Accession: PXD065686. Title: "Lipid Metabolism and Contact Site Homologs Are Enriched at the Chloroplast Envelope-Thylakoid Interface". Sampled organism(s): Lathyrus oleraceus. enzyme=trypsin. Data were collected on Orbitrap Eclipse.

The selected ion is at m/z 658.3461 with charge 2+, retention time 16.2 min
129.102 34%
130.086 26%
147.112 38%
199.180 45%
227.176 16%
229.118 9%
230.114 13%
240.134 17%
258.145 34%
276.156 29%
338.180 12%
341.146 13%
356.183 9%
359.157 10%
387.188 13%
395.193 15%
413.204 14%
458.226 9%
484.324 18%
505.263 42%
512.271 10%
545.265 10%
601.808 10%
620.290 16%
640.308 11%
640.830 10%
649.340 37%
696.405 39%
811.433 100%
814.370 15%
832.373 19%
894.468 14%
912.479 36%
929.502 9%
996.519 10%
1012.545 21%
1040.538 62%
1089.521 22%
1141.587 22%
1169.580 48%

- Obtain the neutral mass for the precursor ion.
  M = (m/z − 1.00728) × 2 = 1314.678 Da.

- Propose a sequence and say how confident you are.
  LITRPDDTQEK
Confidence: firm, 99%

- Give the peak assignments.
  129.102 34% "y(1)-H2O"
130.086 26% "y(1)-NH3"
147.112 38% "y(1)"
199.180 45% "a(2)"
227.176 16% "b(2)"
229.118 9% "?"
230.114 13% "internal-TQ"
240.134 17% "?"
258.145 34% "y(2)-H2O"
276.156 29% "y(2)"
338.180 12% "?"
341.146 13% "?"
356.183 9% "?"
359.157 10% "y(6)-H2O²⁺"
387.188 13% "y(3)-NH3"
395.193 15% "?"
413.204 14% "?"
458.226 9% "?"
484.324 18% "b(4)"
505.263 42% "y(4)"
512.271 10% "?"
545.265 10% "y(9)²⁺"
601.808 10% "y(10)²⁺"
620.290 16% "y(5)"
640.308 11% "?"
640.830 10% "?"
649.340 37% "parent-H2O²⁺"
696.405 39% "b(6)"
811.433 100% "b(7)"
814.370 15% "?"
832.373 19% "y(7)"
894.468 14% "b(8)-H2O"
912.479 36% "b(8)"
929.502 9% "?"
996.519 10% "?"
1012.545 21% "a(9)"
1040.538 62% "b(9)"
1089.521 22% "y(9)"
1141.587 22% "a(10)"
1169.580 48% "b(10)"

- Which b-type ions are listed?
  b2, b4, b6, b7, b8, b9 and b10.